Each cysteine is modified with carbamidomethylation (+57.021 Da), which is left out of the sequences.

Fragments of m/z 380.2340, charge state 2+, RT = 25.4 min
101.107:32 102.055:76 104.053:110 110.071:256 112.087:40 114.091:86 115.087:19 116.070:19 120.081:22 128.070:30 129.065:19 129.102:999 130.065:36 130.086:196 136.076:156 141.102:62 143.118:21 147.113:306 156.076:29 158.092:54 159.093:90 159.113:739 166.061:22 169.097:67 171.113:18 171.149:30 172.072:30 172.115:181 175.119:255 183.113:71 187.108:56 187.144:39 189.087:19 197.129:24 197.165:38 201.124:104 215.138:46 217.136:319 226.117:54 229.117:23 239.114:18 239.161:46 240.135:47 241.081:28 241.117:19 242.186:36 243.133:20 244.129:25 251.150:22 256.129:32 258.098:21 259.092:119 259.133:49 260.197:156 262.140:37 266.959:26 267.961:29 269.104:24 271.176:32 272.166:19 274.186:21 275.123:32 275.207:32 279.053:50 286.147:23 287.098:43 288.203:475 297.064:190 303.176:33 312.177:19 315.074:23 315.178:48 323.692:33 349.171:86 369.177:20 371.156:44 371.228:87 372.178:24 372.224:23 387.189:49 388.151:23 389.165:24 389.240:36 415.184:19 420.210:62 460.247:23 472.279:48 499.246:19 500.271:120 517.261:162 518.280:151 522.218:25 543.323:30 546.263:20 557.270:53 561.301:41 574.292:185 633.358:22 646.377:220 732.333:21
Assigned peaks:
147.11  y1
260.20  y2
389.24  y3
646.38  y6
323.69  y6^2
201.12  b2
371.23  b4
500.27  b5
129.10  y1-H2O
130.09  y1-NH3
242.19  y2-H2O
315.18  y6-NH3^2
183.11  b2-H2O
240.14  b3-H2O
472.28  a5
101.11  imm(K)
102.06  imm(E)
Possible peptides:
#1 ISGIEIK (confidence 0.40)
#2 LSGIELK (confidence 0.40)
#3 ITIGDIK (confidence 0.10)

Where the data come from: Taxonomy: Arabidopsis thaliana. Experimental condition: genotype: FER-GFP transgenic; treatment: FER-GFP pull-down. The proteins were cleaved with trypsin. Which instrument and fragmentation? Q Exactive Plus and HCD.